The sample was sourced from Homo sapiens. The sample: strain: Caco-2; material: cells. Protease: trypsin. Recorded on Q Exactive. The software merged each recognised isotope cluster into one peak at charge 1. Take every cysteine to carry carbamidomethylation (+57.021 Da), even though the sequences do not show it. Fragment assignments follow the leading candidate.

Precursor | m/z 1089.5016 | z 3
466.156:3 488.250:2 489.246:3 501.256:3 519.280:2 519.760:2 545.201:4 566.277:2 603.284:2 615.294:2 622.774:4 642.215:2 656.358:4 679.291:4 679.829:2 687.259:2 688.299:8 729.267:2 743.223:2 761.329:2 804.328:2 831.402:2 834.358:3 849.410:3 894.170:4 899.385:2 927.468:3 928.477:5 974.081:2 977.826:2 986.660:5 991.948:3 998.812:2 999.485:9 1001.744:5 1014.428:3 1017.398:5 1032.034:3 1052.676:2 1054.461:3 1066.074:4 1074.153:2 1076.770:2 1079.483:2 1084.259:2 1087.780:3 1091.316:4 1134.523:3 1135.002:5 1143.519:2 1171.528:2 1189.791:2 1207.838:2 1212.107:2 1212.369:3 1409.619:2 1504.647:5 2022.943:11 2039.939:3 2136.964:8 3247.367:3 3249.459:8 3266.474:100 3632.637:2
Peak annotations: -
Top candidate: no peptide assigned